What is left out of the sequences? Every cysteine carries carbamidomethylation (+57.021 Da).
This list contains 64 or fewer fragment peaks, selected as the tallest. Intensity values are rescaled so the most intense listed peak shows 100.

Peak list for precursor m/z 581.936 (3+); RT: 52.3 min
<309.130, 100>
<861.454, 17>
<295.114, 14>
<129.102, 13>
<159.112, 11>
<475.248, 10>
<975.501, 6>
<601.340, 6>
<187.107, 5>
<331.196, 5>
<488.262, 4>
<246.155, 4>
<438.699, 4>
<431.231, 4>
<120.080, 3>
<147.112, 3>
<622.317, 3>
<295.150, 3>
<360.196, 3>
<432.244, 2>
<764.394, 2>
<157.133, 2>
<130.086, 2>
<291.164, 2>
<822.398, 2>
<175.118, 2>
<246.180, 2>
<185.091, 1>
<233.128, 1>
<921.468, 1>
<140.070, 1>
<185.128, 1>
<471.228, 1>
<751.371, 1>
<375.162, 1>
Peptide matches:
  ETSSHHSGVAEFPSSGK (confidence 90%)
Mods: none | Molecular formula: C73H110N22O28 | Intensity explained: 19% | Precursor neutral mass: 1742.786 Da | Residues the ladder does not order: E1-G8, A10-E11, P13-S14, S15-G16
Annotation:
<309.130, 100> none
<861.454, 17> none
<295.114, 14> none
<129.102, 13> y1-H2O
<159.112, 11> none
<475.248, 10> y5
<975.501, 6> none
<601.340, 6> none
<187.107, 5> y2-NH3
<331.196, 5> none
<488.262, 4> none
<246.155, 4> none
<438.699, 4> none
<431.231, 4> none
<120.080, 3> imm. F
<147.112, 3> y1
<622.317, 3> y6
<295.150, 3> none
<360.196, 3> none
<432.244, 2> none
<764.394, 2> none
<157.133, 2> none
<130.086, 2> y1-NH3
<291.164, 2> y3
<822.398, 2> y8
<175.118, 2> none
<246.180, 2> none
<185.091, 1> none
<233.128, 1> none
<921.468, 1> y9
<140.070, 1> none
<185.128, 1> none
<471.228, 1> none
<751.371, 1> none
<375.162, 1> none

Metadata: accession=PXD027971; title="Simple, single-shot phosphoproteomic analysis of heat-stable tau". The study covers Macaca mulatta and Rattus norvegicus. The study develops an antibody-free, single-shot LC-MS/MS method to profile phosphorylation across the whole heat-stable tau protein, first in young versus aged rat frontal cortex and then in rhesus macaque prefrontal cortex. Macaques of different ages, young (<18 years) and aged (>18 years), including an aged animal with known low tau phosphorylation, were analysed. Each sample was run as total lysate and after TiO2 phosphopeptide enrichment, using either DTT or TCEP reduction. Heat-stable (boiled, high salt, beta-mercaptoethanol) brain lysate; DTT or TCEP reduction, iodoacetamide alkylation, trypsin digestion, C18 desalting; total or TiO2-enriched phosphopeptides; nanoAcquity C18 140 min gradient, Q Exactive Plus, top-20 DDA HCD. Experimental condition: material: dorsolateral prefrontal cortex; time: 7 years of age; age group: young; extract: heat-stable fraction, total lysate (unenriched). The enzyme used for digestion was trypsin.